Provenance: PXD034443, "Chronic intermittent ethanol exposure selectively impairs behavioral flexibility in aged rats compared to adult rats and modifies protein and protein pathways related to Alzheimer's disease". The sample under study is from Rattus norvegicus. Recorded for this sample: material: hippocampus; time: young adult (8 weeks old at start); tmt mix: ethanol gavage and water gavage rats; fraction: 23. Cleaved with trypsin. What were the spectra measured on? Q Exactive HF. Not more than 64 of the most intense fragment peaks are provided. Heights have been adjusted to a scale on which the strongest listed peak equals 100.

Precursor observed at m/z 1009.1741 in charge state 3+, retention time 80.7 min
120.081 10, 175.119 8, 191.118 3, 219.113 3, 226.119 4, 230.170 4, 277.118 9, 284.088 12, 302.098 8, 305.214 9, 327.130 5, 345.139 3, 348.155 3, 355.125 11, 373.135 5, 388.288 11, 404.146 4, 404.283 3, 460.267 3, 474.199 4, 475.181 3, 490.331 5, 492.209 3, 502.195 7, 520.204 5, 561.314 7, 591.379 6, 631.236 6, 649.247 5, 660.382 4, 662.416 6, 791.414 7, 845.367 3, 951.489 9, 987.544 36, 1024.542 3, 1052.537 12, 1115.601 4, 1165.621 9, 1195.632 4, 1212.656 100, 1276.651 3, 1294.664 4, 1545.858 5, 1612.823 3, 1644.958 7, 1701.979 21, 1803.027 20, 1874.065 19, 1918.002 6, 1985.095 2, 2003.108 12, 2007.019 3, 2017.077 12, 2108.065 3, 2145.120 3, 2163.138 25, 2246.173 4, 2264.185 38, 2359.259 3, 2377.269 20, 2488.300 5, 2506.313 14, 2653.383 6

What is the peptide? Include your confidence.
EGDAFELTC(+57.02)EATGK(+304.21)PQPVMVTWVR
Confidence: 99%

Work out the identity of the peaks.
ion	m/z
imm F	120.081
y1	175.119
internal-AF-CO	191.118
internal-AF	219.113
internal-PQ	226.119
internal-FE	277.118
b3-H2O	284.088
b3	302.098
tag ion	305.214
a4	345.139
internal-AFE	348.155
b4-H2O	355.125
b4	373.135
y3	460.267
internal-GK(+304.21)	490.331
a5	492.209
b5-H2O	502.195
b5	520.204
y4	561.314
internal-TGK(+304.21)	591.379
b6-H2O	631.236
b6	649.247
y5	660.382
internal-ATGK(+304.21)	662.416
b8-H2O	845.367
y8	987.544
y9	1115.601
y10-NH3	1195.632
y10	1212.656
y11	1644.958
y12	1701.979
y13	1803.027
y14	1874.065
y15-H2O	1985.095
y15	2003.108
y16-H2O	2145.120
y16	2163.138
y17-H2O	2246.173
y17	2264.185
y18-H2O	2359.259
y18	2377.269
y19-H2O	2488.300
y19	2506.313
y20	2653.383

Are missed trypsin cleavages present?
No, none.

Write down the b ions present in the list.
b3, b4, b5 and b6.